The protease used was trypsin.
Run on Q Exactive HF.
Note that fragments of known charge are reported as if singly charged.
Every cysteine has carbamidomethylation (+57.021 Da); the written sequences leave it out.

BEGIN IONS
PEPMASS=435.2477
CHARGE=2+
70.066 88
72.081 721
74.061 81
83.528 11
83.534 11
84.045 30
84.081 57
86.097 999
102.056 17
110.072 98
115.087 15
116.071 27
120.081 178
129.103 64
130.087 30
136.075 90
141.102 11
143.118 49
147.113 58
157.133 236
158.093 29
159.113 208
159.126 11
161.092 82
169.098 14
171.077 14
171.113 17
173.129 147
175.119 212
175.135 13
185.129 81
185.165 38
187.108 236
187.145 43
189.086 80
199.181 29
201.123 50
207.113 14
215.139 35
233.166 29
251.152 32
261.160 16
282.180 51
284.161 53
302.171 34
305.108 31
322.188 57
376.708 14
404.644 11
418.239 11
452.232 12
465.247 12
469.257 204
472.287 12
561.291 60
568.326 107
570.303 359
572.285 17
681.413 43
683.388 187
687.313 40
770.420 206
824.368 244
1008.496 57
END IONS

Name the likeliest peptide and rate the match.
VSITFFR (prob. 90%)

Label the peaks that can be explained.
72.081 immonium V, 74.061 immonium T, 86.097 immonium L/I, 120.081 immonium F, 158.093 y1-NH3, 159.113 a2, 169.098 b2-H2O, 173.129 internal SI-CO, 175.119 y1, 187.108 b2, 187.145 internal IT-CO, 201.123 internal SI, 215.139 internal IT, 282.180 b3-H2O, 284.161 internal SIT-H2O, 302.171 internal SIT, 322.188 y2, 376.708 y6-H2O 2+, 452.232 y3-NH3, 469.257 y3, 570.303 y4, 683.388 y5, 770.420 y6

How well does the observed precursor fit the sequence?
We calculate m/z 435.2476, so the error is +0.2 ppm.